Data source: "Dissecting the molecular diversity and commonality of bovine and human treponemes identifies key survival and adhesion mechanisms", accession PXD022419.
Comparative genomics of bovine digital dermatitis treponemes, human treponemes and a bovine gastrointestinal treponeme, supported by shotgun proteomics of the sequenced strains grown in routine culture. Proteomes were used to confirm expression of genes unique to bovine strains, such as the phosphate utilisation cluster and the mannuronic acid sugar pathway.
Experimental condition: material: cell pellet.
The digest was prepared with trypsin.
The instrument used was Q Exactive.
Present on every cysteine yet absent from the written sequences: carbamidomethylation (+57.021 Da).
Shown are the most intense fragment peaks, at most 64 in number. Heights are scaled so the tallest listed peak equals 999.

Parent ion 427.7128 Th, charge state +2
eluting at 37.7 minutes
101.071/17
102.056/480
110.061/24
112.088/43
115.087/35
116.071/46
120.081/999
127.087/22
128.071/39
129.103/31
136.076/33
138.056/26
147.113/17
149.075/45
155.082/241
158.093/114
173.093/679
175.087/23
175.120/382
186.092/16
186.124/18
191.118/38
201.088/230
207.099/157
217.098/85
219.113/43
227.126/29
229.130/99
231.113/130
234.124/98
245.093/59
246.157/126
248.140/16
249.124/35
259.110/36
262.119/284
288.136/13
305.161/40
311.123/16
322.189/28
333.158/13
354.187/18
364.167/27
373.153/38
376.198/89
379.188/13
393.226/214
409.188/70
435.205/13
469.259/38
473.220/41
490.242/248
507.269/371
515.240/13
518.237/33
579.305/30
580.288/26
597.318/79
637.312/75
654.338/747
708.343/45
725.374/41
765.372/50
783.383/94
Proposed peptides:
#1 AEFNFAR	99%
Modifications: none | Chemical formula: C39H55N11O11 | Precursor error: +3.3 ppm | Explained intensity: 76% | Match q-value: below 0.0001 | Protein match: Uncharacterized protein (HMPREF9195_00920, A0AA87NTH5) | Position in protein: 95-101 | Measured neutral mass: 853.411 Da | Residues the ladder does not order: none
What each peak is:
ion	m/z
imm(E)	102.056
imm(R-NH3)	112.088
imm(F)	120.081
y1-NH3	158.093
a2	173.093
y1	175.120
internal FA-CO	191.118
b2	201.088
internal FA	219.113
y2-NH3	229.130
internal FN-CO	234.124
y2	246.157
internal FN	262.119
internal NFA	333.158
y3-NH3	376.198
y3	393.226
internal FNF	409.188
y4-NH3	490.242
y4	507.269
y5-NH3	637.312
y5	654.338
y6-H2O	765.372
y6	783.383